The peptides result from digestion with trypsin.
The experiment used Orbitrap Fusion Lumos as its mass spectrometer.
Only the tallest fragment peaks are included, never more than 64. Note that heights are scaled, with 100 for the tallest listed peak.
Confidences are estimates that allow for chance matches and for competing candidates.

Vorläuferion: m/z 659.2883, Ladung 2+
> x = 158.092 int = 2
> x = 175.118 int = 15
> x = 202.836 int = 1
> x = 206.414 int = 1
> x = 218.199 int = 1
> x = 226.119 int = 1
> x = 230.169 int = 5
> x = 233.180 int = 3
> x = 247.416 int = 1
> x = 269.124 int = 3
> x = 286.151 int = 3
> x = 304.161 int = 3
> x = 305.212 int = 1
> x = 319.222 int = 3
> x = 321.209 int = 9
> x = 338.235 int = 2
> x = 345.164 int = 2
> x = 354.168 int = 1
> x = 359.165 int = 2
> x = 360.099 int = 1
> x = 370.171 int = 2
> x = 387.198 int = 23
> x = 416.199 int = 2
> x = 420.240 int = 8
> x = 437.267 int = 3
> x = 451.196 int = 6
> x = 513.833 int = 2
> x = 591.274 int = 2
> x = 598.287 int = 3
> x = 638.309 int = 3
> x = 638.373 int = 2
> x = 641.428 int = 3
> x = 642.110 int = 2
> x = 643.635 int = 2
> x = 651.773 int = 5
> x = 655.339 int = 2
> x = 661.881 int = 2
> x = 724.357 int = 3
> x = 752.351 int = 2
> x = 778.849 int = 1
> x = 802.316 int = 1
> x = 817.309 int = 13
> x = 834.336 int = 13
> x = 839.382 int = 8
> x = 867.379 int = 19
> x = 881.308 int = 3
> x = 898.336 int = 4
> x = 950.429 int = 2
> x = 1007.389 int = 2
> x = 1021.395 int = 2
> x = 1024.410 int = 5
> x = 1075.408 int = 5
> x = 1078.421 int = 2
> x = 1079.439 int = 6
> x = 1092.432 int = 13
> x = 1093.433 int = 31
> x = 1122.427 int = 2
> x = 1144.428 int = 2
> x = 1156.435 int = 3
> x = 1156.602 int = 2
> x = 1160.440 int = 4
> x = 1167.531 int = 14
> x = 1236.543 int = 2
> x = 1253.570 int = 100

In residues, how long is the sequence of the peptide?
7 residues.

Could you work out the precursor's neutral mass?
A neutral mass of 1316.562 Da follows from (m/z − 1.00728) × 2.

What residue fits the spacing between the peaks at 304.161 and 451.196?
The step is 147.035; methionine (M) with oxidation has residue mass 147.035 and matches it.

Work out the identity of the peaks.
y1 (175.118), y2 (304.161), y3 (451.196), y6 (898.336), b1 (420.240), b2 (638.309), b3 (752.351), b4 (867.379), y1-17 (158.092), y2-18 (286.151), y3-64 (387.198), y6-64 (834.336), y6-17 (881.308), a3 (724.357), a4 (839.382), cleaved tag (305.212)

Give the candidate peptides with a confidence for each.
#1 (tmtpro)-DW(diox)NDM(ox)ER, probable

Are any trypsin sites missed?
Missed sites: 0.